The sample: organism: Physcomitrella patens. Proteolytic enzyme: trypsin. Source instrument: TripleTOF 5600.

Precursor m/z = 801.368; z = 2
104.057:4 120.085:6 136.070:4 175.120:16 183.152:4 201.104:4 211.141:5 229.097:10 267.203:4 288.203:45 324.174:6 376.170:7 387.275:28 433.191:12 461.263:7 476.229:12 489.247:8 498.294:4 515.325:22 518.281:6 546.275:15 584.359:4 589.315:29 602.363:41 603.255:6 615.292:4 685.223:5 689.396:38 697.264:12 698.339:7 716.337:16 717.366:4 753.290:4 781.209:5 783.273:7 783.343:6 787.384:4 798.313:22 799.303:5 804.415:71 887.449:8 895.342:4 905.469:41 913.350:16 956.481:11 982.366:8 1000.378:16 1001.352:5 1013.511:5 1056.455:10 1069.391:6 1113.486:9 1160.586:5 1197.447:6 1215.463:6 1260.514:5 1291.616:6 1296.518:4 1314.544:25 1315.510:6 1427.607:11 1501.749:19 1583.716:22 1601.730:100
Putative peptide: LPMFGC(triox)TDSSQVLR - 85%
Backbone bonds with an ion: 11 of 13
Ions assigned: 1601.730 = p+ | 804.415 = y(7)+ | 288.203 = y(2)+ | 905.469 = y(8)+ | 602.363 = y(5)+ | 689.396 = y(6)+ | 387.275 = y(3)+ | 1314.544 = b(12)+ | 515.325 = y(4)+ | 798.313 = b(7)+ | 175.120 = y(1)+ | 1000.378 = b(9)+ | 913.350 = b(8)+ | 546.275 = b(5)+ | 697.264 = b(6)+ | 433.191 = int(PMFG) | 1427.607 = b(13)+ | 1056.455 = y(9)+ | 1113.486 = y(10)+ | 887.449 = y(8)-H2O+ | 982.366 = b(9)-H2O+ | 489.247 = b(4)+ | 376.170 = int(PMF) | 1069.391 = b(10)-H2O+ | 518.281 = a(5)+ | 1215.463 = b(11)+ | 324.174 = b(3)-H2O+ | 1197.447 = b(11)-H2O+ | 211.141 = b(2)+ | 183.152 = a(2)+ | 498.294 = y(4)-NH3+ | 787.384 = y(7)-NH3+ | 1296.518 = b(12)-H2O+ | 895.342 = b(8)-H2O+ | 584.359 = y(5)-H2O+